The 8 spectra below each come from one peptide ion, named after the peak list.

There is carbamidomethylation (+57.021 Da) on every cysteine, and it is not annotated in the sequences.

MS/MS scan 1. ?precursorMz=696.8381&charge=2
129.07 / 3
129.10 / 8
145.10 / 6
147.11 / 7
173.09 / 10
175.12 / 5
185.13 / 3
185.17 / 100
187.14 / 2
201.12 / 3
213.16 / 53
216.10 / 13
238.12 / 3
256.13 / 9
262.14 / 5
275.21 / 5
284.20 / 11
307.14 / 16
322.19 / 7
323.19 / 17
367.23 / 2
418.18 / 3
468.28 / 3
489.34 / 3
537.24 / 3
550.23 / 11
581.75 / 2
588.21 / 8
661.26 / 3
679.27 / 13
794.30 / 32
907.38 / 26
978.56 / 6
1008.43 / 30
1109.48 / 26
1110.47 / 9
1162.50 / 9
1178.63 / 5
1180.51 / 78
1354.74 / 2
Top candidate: VIATTLDENECK
Match confidence: 99%
Modified residues: only the fixed ones
Formula: C57H97N15O23S
Matched intensity: 81%
Species: Verticillium dahliae
Neutral mass: 1391.662 Da
Peak identities:
- 129.10: y1-H2O
- 145.10: internal AT-CO
- 147.11: y1
- 173.09: internal AT
- 185.13: internal IA
- 185.17: a2
- 213.16: b2
- 284.20: b3
- 307.14: y2
- 367.23: b4-H2O
- 418.18: y3-H2O
- 468.28: b5-H2O
- 550.23: y4
- 581.75: y10-H2O²⁺
- 661.26: y5-H2O
- 679.27: y5
- 794.30: y6
- 907.38: y7
- 1008.43: y8
- 1109.48: y9
- 1162.50: y10-H2O
- 1180.51: y10

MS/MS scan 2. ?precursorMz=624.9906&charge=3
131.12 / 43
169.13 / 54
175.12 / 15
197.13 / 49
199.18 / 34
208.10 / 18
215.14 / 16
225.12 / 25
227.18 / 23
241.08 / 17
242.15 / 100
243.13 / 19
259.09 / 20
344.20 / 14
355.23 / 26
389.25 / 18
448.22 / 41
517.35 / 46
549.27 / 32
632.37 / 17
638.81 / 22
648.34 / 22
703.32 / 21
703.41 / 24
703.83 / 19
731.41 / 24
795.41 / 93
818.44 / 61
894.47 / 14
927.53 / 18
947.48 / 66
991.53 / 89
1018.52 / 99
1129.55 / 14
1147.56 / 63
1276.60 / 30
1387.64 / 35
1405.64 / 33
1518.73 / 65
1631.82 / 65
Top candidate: LQLLEEEAEDADKTLR
Match confidence: 99%
Modified residues: none
Formula: C79H133N21O31
Matched intensity: 65%
Species: Verticillium dahliae
Neutral mass: 1871.950 Da
Peak identities:
- 175.12: y1
- 197.13: internal TL-H2O
- 199.18: internal LL-CO
- 215.14: internal TL
- 225.12: b2-NH3
- 227.18: internal LL
- 241.08: internal EE-H2O
- 242.15: b2
- 259.09: internal EE
- 355.23: b3
- 389.25: y3
- 517.35: y4
- 632.37: y5
- 638.81: y11²⁺
- 703.41: y6
- 818.44: y7
- 947.48: y8
- 1018.52: y9
- 1129.55: y10-H2O
- 1147.56: y10
- 1276.60: y11
- 1387.64: y12-H2O
- 1405.64: y12
- 1518.73: y13
- 1631.82: y14

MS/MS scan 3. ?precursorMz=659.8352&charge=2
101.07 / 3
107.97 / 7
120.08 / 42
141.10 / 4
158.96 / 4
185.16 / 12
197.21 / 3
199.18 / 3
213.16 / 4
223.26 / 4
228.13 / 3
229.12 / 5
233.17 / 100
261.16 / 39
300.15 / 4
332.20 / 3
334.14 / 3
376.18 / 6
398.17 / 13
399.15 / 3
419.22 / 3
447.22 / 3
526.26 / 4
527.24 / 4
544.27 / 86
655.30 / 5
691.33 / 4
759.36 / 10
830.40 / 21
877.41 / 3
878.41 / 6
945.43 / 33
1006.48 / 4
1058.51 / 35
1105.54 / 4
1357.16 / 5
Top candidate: FIIDASQPANDK
Match confidence: 99%
Modified residues: none
Formula: C58H91N15O20
Matched intensity: 84%
Species: Verticillium dahliae
Neutral mass: 1317.656 Da
Peak identities:
- 101.07: imm(Q)
- 120.08: imm(F)
- 229.12: internal ID
- 233.17: a2
- 261.16: b2
- 300.15: internal IDA
- 376.18: y3
- 398.17: internal PAND
- 447.22: y4
- 526.26: y5-H2O
- 527.24: y5-NH3
- 544.27: y5
- 655.30: y6-NH3
- 759.36: y7
- 830.40: y8
- 945.43: y9
- 1058.51: y10

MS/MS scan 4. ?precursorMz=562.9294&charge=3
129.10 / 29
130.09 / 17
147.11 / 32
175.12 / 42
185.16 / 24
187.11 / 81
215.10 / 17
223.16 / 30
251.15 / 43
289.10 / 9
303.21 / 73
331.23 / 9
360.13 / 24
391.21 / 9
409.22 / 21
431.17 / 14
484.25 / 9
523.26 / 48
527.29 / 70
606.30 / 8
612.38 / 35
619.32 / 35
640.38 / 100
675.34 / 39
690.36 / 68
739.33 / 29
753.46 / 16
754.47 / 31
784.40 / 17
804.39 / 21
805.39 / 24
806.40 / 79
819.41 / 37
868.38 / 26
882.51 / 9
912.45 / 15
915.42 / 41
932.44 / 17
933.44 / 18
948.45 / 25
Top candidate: HISANTDEEACQAIK
Match confidence: 99%
Modified residues: only the fixed ones
Formula: C68H111N21O27S
Matched intensity: 39%
Species: Verticillium dahliae
Neutral mass: 1685.766 Da
Peak identities:
- 129.10: y1-H2O
- 130.09: y1-NH3
- 147.11: y1
- 223.16: a2
- 251.15: b2
- 331.23: y3
- 360.13: internal ACQ
- 391.21: b4-H2O
- 409.22: b4
- 431.17: internal ACQA
- 523.26: b5
- 606.30: b6-H2O
- 619.32: y5
- 690.36: y6
- 739.33: b7
- 819.41: y7
- 868.38: b8
- 948.45: y8

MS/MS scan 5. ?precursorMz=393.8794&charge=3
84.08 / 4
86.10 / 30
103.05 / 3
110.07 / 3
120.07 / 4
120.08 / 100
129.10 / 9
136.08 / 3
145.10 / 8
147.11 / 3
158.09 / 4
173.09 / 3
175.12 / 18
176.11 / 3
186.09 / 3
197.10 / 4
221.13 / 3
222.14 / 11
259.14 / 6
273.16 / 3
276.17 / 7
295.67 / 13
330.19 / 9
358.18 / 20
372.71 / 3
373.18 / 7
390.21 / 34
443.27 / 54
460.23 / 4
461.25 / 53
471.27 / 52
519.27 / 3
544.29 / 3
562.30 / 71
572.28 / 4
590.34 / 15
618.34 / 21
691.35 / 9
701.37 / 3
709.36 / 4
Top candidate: GRGSIFTANTR
Match confidence: 99%
Modified residues: none
Formula: C49H82N18O16
Matched intensity: 87%
Species: Verticillium dahliae
Neutral mass: 1178.616 Da
Peak identities:
- 86.10: imm(L/I)
- 120.08: imm(F)
- 145.10: internal TA-CO
- 158.09: y1-NH3
- 173.09: internal TA
- 175.12: y1
- 197.10: b2-NH3
- 259.14: y2-NH3
- 276.17: y2
- 330.19: a4
- 358.18: b4
- 373.18: y3-NH3
- 390.21: y3
- 443.27: a5
- 461.25: y4
- 471.27: b5
- 544.29: y5-H2O
- 562.30: y5
- 590.34: a6
- 618.34: b6
- 691.35: y6-H2O
- 701.37: b7-H2O
- 709.36: y6

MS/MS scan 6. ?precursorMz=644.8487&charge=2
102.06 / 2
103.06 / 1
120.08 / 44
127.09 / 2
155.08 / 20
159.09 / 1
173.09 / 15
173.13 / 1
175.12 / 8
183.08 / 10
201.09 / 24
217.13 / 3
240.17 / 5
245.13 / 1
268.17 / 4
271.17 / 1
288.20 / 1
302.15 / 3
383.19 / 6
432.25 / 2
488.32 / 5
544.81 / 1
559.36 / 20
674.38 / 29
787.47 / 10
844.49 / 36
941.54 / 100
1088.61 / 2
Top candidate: EAFPGIDATVIR
Match confidence: 99%
Modified residues: none
Formula: C58H93N15O18
Matched intensity: 97%
Neutral mass: 1287.683 Da
Peak identities:
- 102.06: a1
- 120.08: imm(F)
- 127.09: internal PG-CO
- 155.08: internal PG
- 173.09: a2
- 175.12: y1
- 183.08: b2-H2O
- 201.09: b2
- 217.13: internal FP-CO
- 245.13: internal FP
- 268.17: internal PGI
- 271.17: y2-NH3
- 288.20: y2
- 302.15: internal FPG
- 383.19: internal PGID
- 488.32: y4
- 544.81: y10²⁺
- 559.36: y5
- 674.38: y6
- 787.47: y7
- 844.49: y8
- 941.54: y9
- 1088.61: y10

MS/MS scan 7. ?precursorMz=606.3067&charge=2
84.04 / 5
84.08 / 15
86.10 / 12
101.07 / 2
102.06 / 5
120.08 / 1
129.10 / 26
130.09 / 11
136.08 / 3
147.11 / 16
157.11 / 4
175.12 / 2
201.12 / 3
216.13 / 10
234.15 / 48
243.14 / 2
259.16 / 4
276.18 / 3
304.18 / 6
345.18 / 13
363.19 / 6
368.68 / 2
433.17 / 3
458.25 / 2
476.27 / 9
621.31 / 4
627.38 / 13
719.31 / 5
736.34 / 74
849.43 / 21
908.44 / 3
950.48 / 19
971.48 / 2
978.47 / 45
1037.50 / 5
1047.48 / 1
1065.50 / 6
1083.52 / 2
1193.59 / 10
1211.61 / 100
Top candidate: RFPGYDIESK
Match confidence: 99%
Modified residues: none
Formula: C55H82N14O17
Matched intensity: 92%
Neutral mass: 1210.599 Da
Peak identities:
- 84.04: imm(E-H2O)
- 84.08: imm(K-NH3)
- 86.10: imm(L/I)
- 102.06: imm(E)
- 120.08: imm(F)
- 129.10: y1-H2O
- 130.09: y1-NH3
- 136.08: imm(Y)
- 147.11: y1
- 216.13: y2-H2O
- 234.15: y2
- 243.14: internal IE
- 276.18: a2
- 304.18: b2
- 345.18: y3-H2O
- 363.19: y3
- 368.68: b6²⁺
- 433.17: internal PGYD
- 458.25: b4
- 476.27: y4
- 621.31: b5
- 719.31: b6-NH3
- 736.34: b6
- 849.43: b7
- 908.44: y8
- 950.48: a8
- 978.47: b8
- 1037.50: y9-H2O
- 1065.50: b9
- 1211.61: p

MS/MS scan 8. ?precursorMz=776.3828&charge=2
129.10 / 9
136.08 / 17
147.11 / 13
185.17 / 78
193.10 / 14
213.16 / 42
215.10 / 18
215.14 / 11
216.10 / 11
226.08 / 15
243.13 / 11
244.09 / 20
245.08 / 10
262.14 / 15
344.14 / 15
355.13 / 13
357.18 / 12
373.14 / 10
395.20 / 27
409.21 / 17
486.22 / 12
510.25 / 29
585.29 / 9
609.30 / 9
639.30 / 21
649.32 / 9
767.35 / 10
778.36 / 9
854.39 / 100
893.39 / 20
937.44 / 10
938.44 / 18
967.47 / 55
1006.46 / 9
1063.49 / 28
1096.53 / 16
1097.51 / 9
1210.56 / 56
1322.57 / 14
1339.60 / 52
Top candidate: VLENEISQETFDK
Match confidence: 99%
Modified residues: none
Formula: C67H106N16O26
Matched intensity: 73%
Neutral mass: 1550.751 Da
Peak identities:
- 129.10: y1-H2O
- 147.11: y1
- 185.17: a2
- 213.16: b2
- 215.14: internal LE-CO
- 216.10: internal SQ
- 226.08: internal EN-H2O
- 243.13: internal LE
- 244.09: internal EN
- 262.14: y2
- 355.13: internal ENE-H2O
- 357.18: internal LEN
- 373.14: internal ENE
- 409.21: y3
- 486.22: internal LENE
- 510.25: y4
- 585.29: b5
- 639.30: y5
- 767.35: y6
- 854.39: y7
- 967.47: y8
- 1210.56: y10
- 1322.57: y11-NH3
- 1339.60: y11

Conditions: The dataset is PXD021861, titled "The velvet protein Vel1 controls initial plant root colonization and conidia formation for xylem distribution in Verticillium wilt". The origin of the sample is Verticillium dahliae JR2. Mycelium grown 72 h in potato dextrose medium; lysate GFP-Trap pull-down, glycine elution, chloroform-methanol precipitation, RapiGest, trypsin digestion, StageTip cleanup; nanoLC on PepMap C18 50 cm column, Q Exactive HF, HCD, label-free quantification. Digestion was done with trypsin. The instrument was Q Exactive HF. The software merged each recognised isotope cluster into one peak at charge 1.